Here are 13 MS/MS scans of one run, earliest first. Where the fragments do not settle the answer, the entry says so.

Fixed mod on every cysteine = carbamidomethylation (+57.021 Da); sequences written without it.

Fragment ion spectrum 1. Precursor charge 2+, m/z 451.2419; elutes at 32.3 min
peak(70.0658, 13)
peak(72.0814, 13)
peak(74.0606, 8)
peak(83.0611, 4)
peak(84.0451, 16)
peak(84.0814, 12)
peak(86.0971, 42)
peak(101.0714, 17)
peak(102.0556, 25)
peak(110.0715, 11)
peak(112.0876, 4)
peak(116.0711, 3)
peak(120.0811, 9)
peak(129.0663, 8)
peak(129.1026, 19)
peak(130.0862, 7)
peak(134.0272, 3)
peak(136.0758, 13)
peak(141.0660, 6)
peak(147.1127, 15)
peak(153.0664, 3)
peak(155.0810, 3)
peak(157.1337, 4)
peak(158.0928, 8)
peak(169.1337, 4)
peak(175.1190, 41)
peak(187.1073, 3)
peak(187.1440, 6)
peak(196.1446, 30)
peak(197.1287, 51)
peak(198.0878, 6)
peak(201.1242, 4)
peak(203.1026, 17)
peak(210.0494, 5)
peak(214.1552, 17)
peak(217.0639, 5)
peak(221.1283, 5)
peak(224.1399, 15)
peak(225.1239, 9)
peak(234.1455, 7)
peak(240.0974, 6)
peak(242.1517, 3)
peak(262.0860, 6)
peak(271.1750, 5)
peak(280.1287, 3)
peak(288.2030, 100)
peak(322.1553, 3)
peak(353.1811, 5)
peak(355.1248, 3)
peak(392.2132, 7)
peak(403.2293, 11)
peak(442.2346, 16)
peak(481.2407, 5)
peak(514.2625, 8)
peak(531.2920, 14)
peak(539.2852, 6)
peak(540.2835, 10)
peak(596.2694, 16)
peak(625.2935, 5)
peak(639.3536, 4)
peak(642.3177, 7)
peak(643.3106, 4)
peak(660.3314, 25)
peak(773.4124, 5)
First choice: QLEQDIR, probability 98%
Assigned peaks: 288.20 y2 | 86.10 imm L/I | 175.12 y1 | 102.06 imm E | 660.33 y5 | 214.16 a2 | 101.07 a1 | 442.23 p-H2O++ | 84.05 imm E-H2O | 596.27 b5-H2O | 224.14 b2-H2O | 531.29 y4 | 403.23 y3 | 225.12 b2-NH3 | 514.26 y4-NH3 | 158.09 y1-NH3 | 642.32 y5-H2O | 271.18 y2-NH3 | 481.24 b4-H2O | 773.41 y6 | 353.18 b3-H2O | 643.31 y5-NH3 | 112.09 imm R-NH3 | 322.16 y5-NH3++ | 242.15 b2

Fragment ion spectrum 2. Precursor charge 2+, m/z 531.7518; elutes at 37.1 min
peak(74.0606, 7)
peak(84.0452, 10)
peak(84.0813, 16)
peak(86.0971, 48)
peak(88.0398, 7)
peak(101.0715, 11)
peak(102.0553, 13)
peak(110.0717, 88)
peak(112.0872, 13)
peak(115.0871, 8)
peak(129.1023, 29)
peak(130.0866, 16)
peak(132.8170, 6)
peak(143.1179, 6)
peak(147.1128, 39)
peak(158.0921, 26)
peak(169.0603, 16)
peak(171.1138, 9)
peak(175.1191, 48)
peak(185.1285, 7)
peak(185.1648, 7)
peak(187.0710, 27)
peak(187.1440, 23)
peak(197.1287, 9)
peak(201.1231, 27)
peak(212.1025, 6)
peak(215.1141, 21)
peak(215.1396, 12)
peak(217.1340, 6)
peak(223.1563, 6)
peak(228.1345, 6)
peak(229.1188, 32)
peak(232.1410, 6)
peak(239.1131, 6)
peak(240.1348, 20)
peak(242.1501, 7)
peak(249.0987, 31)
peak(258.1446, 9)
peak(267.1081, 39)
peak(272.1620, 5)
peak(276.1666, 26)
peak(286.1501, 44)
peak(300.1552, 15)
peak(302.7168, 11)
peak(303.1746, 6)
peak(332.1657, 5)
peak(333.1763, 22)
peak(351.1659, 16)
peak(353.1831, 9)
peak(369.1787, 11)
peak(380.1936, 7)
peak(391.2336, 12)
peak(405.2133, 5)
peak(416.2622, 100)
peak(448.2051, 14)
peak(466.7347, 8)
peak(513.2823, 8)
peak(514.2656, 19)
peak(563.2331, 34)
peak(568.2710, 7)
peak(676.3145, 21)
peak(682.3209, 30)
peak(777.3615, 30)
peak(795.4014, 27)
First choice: EGVTIDDGEK, probability 99%
Assigned peaks: 86.10 imm L/I | 147.11 y1 | 563.23 y5 | 777.36 y7 | 129.10 y1-H2O | 187.07 b2 | 333.18 y3 | 676.31 y6 | 169.06 b2-H2O | 130.09 y1-NH3 | 84.08 imm K-NH3 | 448.21 y4 | 102.06 a1 | 369.18 b4-H2O | 84.05 imm E-H2O | 258.14 a3 | 88.04 imm D | 74.06 imm T

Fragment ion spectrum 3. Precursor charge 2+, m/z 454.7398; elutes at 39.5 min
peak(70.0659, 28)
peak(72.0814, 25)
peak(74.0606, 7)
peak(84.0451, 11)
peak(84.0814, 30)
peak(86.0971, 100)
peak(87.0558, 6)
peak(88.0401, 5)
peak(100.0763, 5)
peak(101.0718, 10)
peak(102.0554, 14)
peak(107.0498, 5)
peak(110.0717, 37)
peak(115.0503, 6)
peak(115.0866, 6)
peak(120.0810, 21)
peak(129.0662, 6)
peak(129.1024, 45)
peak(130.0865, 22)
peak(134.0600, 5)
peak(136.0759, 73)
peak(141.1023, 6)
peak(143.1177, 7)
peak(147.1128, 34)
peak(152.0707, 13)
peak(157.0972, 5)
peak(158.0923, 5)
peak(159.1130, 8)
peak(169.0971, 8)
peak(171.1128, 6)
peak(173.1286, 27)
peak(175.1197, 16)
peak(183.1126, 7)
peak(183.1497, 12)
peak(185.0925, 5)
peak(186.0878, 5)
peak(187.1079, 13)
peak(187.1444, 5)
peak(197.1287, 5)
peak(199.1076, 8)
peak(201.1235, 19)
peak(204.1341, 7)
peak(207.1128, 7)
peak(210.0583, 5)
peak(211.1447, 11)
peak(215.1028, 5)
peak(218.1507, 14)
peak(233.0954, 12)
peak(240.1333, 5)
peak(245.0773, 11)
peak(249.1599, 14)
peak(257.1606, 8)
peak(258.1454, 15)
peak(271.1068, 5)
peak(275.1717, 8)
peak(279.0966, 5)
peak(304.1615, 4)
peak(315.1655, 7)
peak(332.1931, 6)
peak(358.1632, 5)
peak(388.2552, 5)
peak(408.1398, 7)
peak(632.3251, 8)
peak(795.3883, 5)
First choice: not identified

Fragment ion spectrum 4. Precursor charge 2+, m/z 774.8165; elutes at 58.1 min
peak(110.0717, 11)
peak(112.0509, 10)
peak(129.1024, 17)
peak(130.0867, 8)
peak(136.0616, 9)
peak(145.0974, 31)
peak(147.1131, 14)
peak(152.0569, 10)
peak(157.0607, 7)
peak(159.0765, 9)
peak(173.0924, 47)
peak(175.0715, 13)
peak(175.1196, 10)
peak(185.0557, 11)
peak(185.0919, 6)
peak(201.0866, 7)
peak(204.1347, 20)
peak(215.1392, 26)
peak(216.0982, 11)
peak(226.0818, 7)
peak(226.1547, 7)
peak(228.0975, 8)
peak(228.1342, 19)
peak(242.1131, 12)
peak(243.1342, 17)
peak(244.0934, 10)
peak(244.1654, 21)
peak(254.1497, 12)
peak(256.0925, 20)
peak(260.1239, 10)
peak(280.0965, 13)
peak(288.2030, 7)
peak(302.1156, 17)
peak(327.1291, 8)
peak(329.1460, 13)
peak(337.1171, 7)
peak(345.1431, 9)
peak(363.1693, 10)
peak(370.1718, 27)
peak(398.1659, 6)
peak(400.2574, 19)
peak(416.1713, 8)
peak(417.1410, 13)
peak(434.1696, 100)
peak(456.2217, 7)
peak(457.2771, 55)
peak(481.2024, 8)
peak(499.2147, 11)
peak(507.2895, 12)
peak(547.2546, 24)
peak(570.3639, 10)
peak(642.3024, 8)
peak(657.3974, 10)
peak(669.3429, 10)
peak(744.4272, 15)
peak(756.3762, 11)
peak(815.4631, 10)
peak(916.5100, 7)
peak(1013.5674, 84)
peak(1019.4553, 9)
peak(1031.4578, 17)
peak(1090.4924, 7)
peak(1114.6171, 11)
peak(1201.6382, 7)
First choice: unknown
A peptide near this m/z would explain some peaks: TASSSTPTASSIGPVGK [z=2] - 147.11 y1 | 173.09 b2 | 204.13 y2 | 260.12 b3 | 400.26 y4 | 457.28 y5 | 570.36 y6 | 657.40 y7 | 744.43 y8 | 815.46 y9 | 916.51 y10 | 1013.57 y11 | 1114.62 y12 | 1201.64 y13

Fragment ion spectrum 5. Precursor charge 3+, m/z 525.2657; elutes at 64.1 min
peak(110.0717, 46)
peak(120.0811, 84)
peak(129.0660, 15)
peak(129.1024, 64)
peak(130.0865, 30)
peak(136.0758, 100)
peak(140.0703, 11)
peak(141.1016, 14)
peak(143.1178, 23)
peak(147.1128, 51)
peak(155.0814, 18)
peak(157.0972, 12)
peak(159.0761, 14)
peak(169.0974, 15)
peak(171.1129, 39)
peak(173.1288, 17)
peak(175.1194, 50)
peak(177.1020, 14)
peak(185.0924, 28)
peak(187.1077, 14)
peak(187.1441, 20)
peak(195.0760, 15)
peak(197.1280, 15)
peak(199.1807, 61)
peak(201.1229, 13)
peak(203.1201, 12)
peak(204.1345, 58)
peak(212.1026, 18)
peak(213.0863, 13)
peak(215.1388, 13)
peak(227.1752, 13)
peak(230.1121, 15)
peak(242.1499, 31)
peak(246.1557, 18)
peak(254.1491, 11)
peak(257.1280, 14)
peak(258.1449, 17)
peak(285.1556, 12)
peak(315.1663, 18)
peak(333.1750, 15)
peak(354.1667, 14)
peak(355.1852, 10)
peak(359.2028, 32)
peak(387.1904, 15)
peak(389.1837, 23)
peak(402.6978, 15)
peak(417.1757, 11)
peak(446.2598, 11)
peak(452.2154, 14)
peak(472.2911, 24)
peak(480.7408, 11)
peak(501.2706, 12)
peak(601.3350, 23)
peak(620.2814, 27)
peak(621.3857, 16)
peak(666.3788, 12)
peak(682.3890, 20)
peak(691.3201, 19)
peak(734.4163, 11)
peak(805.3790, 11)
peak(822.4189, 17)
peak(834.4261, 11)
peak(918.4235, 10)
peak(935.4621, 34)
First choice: no confident match

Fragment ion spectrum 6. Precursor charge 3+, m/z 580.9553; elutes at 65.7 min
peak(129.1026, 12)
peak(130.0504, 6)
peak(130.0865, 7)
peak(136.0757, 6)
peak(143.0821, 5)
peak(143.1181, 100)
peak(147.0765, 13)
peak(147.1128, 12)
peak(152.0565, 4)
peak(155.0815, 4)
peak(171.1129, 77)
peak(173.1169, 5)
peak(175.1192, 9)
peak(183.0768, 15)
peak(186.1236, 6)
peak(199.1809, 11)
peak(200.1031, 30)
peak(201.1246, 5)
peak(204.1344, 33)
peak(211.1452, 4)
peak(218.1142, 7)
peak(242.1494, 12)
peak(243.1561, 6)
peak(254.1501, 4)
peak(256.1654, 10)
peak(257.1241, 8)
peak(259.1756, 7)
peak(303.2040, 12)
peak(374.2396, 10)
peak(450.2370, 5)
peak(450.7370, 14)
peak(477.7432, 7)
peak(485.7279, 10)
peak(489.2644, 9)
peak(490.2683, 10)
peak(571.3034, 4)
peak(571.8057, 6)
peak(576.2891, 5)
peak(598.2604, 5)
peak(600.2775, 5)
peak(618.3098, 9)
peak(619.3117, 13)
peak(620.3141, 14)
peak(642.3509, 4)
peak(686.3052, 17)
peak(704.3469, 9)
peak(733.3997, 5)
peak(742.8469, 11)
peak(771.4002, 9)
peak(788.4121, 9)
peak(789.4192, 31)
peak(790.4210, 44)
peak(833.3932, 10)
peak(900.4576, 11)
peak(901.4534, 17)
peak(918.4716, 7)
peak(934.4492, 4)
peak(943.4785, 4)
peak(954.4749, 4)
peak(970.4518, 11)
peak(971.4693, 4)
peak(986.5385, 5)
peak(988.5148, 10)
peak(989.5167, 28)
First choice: unidentified

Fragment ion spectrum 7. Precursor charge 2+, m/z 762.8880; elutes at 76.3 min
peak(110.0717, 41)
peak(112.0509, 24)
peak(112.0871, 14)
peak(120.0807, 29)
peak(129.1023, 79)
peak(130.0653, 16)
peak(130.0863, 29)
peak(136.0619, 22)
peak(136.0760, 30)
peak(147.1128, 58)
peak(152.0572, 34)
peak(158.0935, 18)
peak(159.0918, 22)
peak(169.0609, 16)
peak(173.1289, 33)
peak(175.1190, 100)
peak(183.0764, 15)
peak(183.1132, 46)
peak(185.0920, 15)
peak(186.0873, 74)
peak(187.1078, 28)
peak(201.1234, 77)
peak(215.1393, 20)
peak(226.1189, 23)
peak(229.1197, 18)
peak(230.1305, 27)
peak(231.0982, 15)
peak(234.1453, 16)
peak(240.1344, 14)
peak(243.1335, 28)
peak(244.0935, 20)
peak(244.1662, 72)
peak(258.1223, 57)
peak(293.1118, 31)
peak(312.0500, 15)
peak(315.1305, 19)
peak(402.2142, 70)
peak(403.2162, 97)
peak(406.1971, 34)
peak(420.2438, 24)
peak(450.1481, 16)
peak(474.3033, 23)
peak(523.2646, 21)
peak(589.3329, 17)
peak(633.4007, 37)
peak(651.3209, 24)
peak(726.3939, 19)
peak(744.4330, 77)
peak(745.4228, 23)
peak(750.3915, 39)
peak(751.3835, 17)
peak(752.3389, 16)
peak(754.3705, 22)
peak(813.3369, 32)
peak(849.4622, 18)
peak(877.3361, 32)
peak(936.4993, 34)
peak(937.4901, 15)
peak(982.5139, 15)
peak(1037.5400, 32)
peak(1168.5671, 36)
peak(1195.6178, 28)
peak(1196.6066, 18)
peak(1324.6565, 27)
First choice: WAVADNAAHDSIVR, probability 85%
Assigned peaks: 175.12 y1 | 258.12 b2 | 110.07 imm H | 1168.57 y11 | 230.13 a2 | 474.30 y4 | 754.37 p-NH3++ | 159.09 imm W | 726.39 y6 | 158.09 y1-NH3 | 589.33 y5 | 982.51 y9 | 112.09 imm R-NH3

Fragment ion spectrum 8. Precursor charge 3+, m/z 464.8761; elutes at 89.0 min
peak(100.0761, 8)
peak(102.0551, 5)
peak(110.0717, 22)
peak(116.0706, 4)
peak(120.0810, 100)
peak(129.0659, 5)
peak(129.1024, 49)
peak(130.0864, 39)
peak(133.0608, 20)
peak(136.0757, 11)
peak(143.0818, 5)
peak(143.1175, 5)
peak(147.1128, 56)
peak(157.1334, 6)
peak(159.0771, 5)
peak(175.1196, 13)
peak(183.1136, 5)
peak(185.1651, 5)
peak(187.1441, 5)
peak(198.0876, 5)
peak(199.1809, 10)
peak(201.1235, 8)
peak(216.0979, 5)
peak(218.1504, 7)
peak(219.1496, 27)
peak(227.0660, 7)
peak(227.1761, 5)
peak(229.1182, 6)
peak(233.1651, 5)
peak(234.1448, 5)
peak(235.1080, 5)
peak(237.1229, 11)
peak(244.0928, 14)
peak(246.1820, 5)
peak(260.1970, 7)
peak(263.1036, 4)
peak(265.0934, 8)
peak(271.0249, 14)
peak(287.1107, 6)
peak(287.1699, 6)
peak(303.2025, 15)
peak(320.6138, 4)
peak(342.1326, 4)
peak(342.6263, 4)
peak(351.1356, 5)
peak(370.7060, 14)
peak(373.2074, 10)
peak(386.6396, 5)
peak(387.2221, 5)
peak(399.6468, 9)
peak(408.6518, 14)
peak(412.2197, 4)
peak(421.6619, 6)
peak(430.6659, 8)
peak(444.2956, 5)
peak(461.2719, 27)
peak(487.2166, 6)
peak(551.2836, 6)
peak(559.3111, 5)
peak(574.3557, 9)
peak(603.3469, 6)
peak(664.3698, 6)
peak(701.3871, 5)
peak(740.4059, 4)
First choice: unidentified

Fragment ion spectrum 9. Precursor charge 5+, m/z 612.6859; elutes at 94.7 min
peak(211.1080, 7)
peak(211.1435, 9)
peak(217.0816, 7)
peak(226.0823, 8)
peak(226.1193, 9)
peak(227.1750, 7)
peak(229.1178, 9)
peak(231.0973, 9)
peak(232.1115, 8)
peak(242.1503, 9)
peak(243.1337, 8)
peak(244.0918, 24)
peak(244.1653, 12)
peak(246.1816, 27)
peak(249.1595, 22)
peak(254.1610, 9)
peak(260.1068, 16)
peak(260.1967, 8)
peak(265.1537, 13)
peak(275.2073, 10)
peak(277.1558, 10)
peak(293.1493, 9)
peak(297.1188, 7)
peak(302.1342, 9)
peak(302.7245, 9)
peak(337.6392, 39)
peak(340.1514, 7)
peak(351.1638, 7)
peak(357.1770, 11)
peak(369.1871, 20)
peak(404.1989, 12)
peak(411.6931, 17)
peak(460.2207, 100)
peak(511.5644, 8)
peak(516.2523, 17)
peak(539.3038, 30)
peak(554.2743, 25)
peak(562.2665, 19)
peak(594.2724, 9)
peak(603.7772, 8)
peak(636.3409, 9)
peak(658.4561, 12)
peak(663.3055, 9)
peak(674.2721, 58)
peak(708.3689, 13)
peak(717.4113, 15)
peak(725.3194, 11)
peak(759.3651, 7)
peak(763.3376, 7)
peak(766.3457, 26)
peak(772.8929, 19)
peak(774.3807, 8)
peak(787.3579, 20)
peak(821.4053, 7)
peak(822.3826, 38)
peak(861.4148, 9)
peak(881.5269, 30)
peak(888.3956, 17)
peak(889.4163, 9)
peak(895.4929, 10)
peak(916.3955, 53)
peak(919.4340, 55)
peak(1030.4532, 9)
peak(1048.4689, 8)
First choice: unknown

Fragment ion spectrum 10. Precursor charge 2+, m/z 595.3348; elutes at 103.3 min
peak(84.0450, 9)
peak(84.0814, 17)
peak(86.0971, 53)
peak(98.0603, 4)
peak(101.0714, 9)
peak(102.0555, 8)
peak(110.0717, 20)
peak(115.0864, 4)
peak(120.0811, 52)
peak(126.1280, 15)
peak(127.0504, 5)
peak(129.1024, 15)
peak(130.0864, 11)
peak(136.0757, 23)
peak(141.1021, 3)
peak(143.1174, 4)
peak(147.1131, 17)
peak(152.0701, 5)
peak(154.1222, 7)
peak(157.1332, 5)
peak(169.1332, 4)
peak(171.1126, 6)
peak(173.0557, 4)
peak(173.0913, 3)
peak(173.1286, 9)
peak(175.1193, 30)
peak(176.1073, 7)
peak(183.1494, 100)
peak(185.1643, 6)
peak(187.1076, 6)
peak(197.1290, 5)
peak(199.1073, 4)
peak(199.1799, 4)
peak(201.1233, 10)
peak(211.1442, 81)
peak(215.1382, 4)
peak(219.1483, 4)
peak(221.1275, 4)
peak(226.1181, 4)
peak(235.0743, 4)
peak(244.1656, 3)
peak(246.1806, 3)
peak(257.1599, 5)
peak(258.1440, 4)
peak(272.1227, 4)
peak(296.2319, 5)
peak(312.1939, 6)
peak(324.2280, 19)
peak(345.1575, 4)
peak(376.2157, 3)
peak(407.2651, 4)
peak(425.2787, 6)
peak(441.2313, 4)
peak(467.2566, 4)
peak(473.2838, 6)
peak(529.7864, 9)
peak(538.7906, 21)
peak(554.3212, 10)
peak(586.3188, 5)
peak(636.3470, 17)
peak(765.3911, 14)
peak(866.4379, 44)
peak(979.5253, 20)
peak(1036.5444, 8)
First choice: not identified

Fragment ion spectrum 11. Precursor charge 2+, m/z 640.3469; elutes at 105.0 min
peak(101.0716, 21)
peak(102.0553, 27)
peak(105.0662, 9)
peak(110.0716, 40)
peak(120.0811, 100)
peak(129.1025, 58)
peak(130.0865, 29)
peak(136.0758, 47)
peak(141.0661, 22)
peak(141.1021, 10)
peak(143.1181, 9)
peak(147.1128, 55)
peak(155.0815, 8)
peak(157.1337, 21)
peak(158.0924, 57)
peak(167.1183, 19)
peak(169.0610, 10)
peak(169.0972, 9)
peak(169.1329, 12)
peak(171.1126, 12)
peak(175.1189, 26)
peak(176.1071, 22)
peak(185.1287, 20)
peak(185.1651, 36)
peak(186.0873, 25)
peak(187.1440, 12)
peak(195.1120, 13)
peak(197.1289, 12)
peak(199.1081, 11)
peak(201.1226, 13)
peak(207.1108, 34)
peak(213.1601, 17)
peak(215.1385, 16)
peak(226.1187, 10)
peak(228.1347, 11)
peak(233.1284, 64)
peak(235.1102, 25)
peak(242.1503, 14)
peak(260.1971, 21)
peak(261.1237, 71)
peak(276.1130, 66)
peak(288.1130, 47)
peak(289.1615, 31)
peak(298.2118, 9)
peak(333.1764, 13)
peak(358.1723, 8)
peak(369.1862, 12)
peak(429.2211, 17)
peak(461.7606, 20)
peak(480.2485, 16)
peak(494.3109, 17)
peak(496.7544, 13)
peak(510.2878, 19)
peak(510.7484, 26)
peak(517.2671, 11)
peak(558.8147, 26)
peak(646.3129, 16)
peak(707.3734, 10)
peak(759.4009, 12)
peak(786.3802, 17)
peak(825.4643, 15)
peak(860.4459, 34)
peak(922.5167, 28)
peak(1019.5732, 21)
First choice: no reliable match

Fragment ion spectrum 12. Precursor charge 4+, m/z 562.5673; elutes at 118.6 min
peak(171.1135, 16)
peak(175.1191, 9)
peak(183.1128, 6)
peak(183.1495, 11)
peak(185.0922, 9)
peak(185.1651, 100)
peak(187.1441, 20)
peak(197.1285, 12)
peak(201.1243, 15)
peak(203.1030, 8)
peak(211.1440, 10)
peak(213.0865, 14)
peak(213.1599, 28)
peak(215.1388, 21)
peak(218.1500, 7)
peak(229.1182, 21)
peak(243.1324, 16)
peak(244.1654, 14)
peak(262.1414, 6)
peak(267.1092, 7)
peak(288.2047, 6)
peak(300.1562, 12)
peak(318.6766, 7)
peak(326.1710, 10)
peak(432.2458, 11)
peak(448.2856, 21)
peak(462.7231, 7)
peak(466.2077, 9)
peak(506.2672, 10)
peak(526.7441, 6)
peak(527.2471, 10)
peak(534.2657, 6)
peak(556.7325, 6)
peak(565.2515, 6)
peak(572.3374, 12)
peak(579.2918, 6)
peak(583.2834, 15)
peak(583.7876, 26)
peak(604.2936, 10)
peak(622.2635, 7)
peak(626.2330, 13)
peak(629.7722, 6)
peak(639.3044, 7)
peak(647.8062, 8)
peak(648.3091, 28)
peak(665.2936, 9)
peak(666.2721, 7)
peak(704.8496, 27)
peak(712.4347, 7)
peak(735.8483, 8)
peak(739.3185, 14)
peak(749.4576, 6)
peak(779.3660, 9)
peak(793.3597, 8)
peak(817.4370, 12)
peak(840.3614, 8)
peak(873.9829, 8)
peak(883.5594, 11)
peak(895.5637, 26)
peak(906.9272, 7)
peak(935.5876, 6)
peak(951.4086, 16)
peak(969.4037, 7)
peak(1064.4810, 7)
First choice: unassigned

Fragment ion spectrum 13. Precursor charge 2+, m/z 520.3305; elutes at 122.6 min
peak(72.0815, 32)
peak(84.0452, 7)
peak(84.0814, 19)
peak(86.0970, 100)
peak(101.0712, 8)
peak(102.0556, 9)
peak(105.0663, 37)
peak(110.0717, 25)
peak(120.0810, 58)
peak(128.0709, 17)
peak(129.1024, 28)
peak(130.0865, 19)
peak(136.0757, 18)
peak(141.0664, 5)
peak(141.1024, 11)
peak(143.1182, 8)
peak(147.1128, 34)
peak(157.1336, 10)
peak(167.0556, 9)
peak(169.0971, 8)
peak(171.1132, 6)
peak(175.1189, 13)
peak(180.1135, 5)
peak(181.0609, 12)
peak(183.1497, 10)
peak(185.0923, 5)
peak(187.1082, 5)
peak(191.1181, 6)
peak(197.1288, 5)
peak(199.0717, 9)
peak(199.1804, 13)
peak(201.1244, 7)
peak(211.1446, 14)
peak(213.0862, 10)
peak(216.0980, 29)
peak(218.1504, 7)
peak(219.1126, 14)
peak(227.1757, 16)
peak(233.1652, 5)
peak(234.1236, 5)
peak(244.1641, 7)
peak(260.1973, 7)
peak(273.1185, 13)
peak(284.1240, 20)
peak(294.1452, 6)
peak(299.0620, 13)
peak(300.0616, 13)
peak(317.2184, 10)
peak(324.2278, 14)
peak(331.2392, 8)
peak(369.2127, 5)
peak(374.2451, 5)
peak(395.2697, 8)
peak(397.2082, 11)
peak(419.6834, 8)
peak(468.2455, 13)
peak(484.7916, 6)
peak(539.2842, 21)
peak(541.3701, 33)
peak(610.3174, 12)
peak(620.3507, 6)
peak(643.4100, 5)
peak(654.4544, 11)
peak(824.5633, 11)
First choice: SQGIIPLLAK, probability 95%
Assigned peaks: 86.10 imm L/I | 147.11 y1 | 541.37 y5 | 216.10 b2 | 129.10 y1-H2O | 84.08 imm K-NH3 | 130.09 y1-NH3 | 324.23 int(IIP) | 273.12 b3 | 824.56 y8 | 654.45 y6 | 199.07 b2-NH3 | 331.24 y3 | 101.07 imm Q | 218.15 y2 | 84.05 imm Q-NH3 | 201.12 y2-NH3

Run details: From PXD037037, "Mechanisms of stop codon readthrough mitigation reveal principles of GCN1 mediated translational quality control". Species listed for the study: Caenorhabditis elegans and Homo sapiens. Proteins were cut into peptides with trypsin. Instrument: Q Exactive HF, HCD.